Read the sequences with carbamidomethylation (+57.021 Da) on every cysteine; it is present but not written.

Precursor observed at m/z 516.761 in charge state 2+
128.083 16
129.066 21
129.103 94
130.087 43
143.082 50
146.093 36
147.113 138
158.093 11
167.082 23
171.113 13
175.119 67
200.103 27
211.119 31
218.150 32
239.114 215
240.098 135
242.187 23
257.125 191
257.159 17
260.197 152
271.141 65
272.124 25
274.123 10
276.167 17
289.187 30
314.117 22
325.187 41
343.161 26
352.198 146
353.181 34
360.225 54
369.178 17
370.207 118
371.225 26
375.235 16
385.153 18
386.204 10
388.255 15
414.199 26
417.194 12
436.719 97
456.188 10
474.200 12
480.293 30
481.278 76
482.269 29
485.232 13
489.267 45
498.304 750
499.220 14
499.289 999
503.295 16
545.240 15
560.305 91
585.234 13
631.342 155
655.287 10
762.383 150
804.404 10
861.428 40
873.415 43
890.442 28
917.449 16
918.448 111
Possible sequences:
#1 AAQMAAEAAAK (0.99)
Modifications: none
Elemental formula: C42H73N13O15S
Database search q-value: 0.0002
Source protein: Small ribosomal subunit protein uS11 (rpsK, Q2RFS4)
Residues: 63-73
Species: Moorella thermoacetica
Specificity: one end was not made by the enzyme
Order not shown by the fragments: none
Fragment matches: 147.113 [y1] | 218.150 [y2] | 289.187 [y3] | 360.225 [y4] | 489.267 [y5] | 560.305 [y6] | 631.342 [y7] | 762.383 [y8] | 890.442 [y9] | 143.082 [b2] | 271.141 [b3] | 129.103 [y1-H2O] | 130.087 [y1-NH3] | 873.415 [y9-NH3] | 436.719 [y9-H2O++] | 385.153 [b4-NH3] | 456.188 [b5-NH3] | 655.287 [b7-H2O] | 272.124 [AAE internal] | 274.123 [MAA internal] | 343.161 [AAEA internal]

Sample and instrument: Species of origin: Moorella thermoacetica ATCC 39073. Conditions of this sample: strain: ATCC 39073. Proteins were subjected to digestion with trypsin. The peptide ions were fragmented by HCD; the mass spectrometer was Orbitrap Fusion Lumos.